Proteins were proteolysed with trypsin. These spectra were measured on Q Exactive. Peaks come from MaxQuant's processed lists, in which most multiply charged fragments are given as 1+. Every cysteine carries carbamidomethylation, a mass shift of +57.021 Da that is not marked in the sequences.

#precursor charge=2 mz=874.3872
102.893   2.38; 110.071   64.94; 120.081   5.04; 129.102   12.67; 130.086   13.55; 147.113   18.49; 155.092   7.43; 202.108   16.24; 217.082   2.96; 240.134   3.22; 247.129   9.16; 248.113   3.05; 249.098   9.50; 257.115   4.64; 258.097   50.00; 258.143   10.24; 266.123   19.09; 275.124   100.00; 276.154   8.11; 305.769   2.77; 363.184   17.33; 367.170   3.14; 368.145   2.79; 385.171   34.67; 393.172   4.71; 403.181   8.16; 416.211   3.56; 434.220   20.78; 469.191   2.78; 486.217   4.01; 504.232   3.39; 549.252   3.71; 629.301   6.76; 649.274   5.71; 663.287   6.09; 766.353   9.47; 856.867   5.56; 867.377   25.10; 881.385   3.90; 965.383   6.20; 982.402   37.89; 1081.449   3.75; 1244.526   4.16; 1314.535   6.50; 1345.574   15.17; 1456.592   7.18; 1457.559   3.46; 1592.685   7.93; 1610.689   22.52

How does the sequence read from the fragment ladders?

Taking the precursor at m/z 874.3872 with its charge of 2+, we get a neutral mass of 1746.760 Da.

Series: y; read from: C-terminus; start: water plus a proton (19.018):
y1 147.113: +128.095 = K
y2 276.154: +129.041 = E
y3 363.184: +87.030 = S
y4 434.220: +71.036 = A
y5 549.252: +115.032 = D
y6 663.287: +114.035 = N
y8 867.377: +204.090 = a gap, perhaps F + G
y9 982.402: +115.025 = possibly D
y11 1244.526: +262.124 = a gap, perhaps V + Y
y12 1345.574: +101.048 = T
y14 1610.689: +265.115 = a gap, perhaps H + Q
From the end of the y ladder to the whole peptide (MH+): 137.08 = H

From the N-terminus, the b series, with one proton (1.007) as its origin:
b2 275.124: +274.117 = possibly H + H
b3 403.181: +128.057 = Q
b4 504.232: +101.051 = T
b6 766.353: +262.121 = a gap, perhaps V + Y
b7 881.385: +115.032 = possibly D
b 1314.535: +433.150 = unidentified residues

Given the precursor mass, the b ion at 275.124 and the y ion at 1610.689 break bonds that are 137.04 apart: H

Sequence with mass gaps: HHQT<gap 262.121><gap 115.032><gap 204.090>NDASEK.

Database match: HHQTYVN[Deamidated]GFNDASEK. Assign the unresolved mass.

Gap 262.121 -> YV (262.132)
Gap 115.032 -> N[Deamidated] (115.027)
Gap 204.090 -> GF (204.090)
Total: 1746.760 Da calculated, 1746.760 Da from the precursor.

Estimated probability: 99%
Fragment ions: 110.071 -> Imm-H | 120.081 -> Imm-F | 129.102 -> y1-H2O | 130.086 -> y1-NH3 | 147.113 -> y1 | 217.082 -> internal-SE | 247.129 -> a2 | 257.115 -> b2-H2O | 258.143 -> y2-H2O | 266.123 -> internal-HQ | 275.124 -> b2 | 276.154 -> y2 | 363.184 -> y3 | 367.170 -> internal-HQT | 385.171 -> b3-H2O | 393.172 -> internal-QTY | 403.181 -> b3 | 416.211 -> y4-H2O | 434.220 -> y4 | 486.217 -> b4-H2O | 504.232 -> b4 | 549.252 -> y5 | 649.274 -> b5-H2O | 663.287 -> y6 | 766.353 -> b6 | 867.377 -> y8 | 881.385 -> b7 | 965.383 -> y9-NH3 | 982.402 -> y9 | 1081.449 -> y10 | 1244.526 -> y11 | 1314.535 -> b11 | 1345.574 -> y12 | 1456.592 -> y13-NH3 | 1592.685 -> y14-H2O | 1610.689 -> y14